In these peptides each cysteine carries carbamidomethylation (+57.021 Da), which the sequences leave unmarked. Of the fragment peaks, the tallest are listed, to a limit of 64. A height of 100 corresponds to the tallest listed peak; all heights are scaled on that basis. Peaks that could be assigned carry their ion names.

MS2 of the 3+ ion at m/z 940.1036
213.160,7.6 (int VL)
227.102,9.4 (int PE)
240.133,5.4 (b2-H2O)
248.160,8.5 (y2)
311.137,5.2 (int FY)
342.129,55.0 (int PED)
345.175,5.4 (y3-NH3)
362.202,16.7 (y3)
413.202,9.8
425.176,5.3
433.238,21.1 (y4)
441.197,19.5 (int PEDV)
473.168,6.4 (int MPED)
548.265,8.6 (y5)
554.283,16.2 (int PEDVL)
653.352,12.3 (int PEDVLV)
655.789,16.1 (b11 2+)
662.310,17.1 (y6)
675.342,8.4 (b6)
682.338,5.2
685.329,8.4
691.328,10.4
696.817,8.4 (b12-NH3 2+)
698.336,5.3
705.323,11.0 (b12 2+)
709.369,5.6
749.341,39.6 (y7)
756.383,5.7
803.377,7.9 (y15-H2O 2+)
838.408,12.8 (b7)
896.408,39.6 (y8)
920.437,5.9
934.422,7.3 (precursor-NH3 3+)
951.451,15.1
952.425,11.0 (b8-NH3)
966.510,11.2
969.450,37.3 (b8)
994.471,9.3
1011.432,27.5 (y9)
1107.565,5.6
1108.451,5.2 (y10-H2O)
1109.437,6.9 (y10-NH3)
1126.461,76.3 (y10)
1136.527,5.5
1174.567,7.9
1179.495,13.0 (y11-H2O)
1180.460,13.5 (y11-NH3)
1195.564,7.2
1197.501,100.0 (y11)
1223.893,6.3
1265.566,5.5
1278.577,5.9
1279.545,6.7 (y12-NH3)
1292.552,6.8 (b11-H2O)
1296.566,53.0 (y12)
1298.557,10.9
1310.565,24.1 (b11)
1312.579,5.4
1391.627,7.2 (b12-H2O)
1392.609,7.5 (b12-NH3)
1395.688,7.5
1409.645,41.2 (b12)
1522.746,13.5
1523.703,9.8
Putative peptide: EKGVNFYMPEDVLVADDFSNDANTK
Match confidence: 0.99
PTMs: none; Error: +3.1 ppm; Bonds covered: 16 of 24; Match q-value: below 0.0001; From protein: Phosphoglycerate kinase (pgk, A0ABM5M189); Protein positions: 255-279; Organism: Bacillus atrophaeus; Measured neutral mass: 2817.289 Da; Order not shown by the fragments: E1-F6, P9-D11, T24-K25

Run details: The sample derives from Bacillus atrophaeus ATCC 9372. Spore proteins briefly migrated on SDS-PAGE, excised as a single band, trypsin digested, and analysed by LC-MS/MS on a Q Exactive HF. Experimental condition: strain: ATCC 9372; material: spores; extract: SDS-PAGE single band, trypsin digest. Protease for the digest: trypsin. Data acquired on Q Exactive HF.